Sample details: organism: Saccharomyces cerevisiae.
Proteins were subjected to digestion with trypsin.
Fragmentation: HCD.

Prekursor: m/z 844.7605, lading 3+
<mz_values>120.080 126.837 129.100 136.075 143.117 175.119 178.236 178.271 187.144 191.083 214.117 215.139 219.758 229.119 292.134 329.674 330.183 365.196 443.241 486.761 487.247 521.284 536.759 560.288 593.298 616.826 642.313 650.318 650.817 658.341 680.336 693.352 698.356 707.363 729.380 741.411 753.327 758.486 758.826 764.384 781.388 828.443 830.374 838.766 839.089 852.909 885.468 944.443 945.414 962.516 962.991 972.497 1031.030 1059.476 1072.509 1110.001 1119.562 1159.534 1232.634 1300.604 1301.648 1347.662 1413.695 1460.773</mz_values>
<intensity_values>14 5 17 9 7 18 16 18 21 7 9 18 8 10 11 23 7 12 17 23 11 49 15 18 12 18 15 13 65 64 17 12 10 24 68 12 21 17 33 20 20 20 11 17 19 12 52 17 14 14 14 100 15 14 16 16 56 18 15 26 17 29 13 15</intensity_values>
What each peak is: 120.08: imm F | 136.08: imm Y | 175.12: y1 | 229.12: int(LD) | 329.67: y6^2 | 365.20: y7^2 | 443.24: y9^2 | 486.76: y10^2 | 521.28: y5 | 536.76: b9^2 | 560.29: y11^2 | 593.30: b10^2 | 616.83: y12^2 | 650.82: b11^2 | 658.34: y6 | 680.34: b6 | 698.36: b12-H2O^2 | 707.36: b12^2 | 729.38: y7 | 781.39: b7 | 828.44: y8 | 838.77: prec-H2O^3 | 839.09: prec-NH3^3 | 852.91: b15^2 | 885.47: y9 | 944.44: b8 | 972.50: y10 | 1031.03: y19^2 | 1072.51: b9 | 1119.56: y11 | 1232.63: y12 | 1300.60: b11 | 1347.66: y13 | 1413.70: b12 | 1460.77: y14
Peptide call: LKDN(deam)HATYQLDLFSGVAHGFAAR, probability 0.90
Modifications: deamidation on N4
Formula: C114H170N32O34
Monoisotopic mass: 2531.2557 Da
Precursor error: +1.6 ppm
Intensity explained: 69%
Bonds covered: 15 of 22
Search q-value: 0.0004